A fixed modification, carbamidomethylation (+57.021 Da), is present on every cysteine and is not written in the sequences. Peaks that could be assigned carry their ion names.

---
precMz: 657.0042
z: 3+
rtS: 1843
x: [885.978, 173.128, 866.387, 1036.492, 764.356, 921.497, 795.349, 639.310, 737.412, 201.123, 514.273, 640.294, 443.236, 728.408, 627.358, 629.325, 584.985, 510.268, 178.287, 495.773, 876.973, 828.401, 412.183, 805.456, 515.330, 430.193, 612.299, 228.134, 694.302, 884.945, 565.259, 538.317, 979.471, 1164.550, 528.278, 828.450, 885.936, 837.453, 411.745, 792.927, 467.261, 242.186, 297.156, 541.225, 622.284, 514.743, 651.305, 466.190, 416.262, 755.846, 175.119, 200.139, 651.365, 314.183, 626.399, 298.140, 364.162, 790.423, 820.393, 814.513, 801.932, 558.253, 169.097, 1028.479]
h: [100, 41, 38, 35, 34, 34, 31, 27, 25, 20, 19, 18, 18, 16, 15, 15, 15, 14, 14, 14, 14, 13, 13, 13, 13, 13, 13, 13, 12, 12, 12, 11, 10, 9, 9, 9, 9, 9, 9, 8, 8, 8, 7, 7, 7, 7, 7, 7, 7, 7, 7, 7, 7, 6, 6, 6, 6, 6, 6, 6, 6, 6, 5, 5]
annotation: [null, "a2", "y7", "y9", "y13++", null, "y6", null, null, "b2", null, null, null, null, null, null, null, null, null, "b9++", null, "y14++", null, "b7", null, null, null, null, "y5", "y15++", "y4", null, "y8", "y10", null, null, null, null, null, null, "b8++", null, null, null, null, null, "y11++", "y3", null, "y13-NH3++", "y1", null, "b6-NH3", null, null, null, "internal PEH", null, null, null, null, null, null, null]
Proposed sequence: SLLKPEHQGLATEVMCR
Confidence in the match: 0.99
Precursor mass error: -0.7 ppm
From protein: Selenide, water dikinase (selD, P66794)
Residues: 192-208
Precursor neutral mass: 1967.991 Da
Residues the ladder does not order: S1-L2, P5-E6, M15-C16

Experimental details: Source species: Escherichia coli. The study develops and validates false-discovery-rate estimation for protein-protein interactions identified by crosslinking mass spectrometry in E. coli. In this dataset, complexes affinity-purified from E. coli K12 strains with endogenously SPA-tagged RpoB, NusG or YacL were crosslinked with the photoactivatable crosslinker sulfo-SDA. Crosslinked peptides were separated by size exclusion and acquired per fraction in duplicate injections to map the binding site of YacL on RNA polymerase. Anti-FLAG pulldown with TEV elution; sulfo-SDA crosslinking (50-1000 µM) with UV stimulation at 365 nm; LysC/trypsin digestion; Superdex peptide SEC fractionation; nanoLC on 50 cm EASY-Spray C18; Orbitrap Fusion Lumos DDA with HCD; xiSEARCH. Sample conditions: run type: fraction series; strain: K12; material: affinity pull-down eluate from cell lysate; genotype: SPA-tagged yacL; treatment: anti-FLAG pull-down, bait YacL; extract: sulfo-SDA crosslinked tryptic peptides, peptide size exclusion fraction; fraction: SEC fraction 09. Protease: trypsin. Spectra from Orbitrap Fusion Lumos.